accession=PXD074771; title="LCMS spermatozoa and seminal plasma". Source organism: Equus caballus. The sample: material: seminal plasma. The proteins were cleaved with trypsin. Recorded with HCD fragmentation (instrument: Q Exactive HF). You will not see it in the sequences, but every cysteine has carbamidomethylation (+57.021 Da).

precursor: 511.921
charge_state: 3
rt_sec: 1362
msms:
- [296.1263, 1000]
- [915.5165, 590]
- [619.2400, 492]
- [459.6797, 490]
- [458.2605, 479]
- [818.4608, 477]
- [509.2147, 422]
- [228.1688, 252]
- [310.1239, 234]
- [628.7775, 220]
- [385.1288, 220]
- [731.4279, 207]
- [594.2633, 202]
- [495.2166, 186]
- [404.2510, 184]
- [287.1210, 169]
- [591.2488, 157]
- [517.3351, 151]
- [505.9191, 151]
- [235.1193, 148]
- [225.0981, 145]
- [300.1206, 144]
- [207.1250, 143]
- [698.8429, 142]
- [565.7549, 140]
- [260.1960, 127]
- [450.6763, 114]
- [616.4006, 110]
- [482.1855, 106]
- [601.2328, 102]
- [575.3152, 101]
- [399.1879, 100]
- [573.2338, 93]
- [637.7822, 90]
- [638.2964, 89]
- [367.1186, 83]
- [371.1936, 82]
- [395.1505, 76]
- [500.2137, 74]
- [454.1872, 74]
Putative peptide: HSCPHPSDVLGSLK
ID confidence: 0.99
Modifications: only the fixed ones
Formula: C65H104N20O21S
Monoisotopic mass: 1532.7406 Da
Bond coverage: 12 of 13
Observed mass: 1532.741 Da
Stretches of unproven order: L13-K14
Fragment matches: 260.1960 = y2, 404.2510 = y4, 517.3351 = y5, 616.4006 = y6, 731.4279 = y7, 818.4608 = y8, 915.5165 = y9, 458.2605 = y9^2+, 575.3152 = y11^2+, 698.8429 = y13^2+, 225.0981 = b2, 385.1288 = b3, 482.1855 = b4, 619.2400 = b5, 310.1239 = b5^2+, 459.6797 = b8^2+, 509.2147 = b9^2+, 565.7549 = b10^2+, 594.2633 = b11^2+, 637.7822 = b12^2+, 367.1186 = b3-18, 601.2328 = b5-18, 450.6763 = b8-18^2+, 500.2137 = b9-18^2+, 628.7775 = b12-18^2+, 454.1872 = a4, 591.2488 = a5, 505.9191 = parent-18^3+, 207.1250 = int(PH-28), 235.1193 = int(PH), 300.1206 = int(PSD), 395.1505 = int(CPH), 399.1879 = int(PSDV)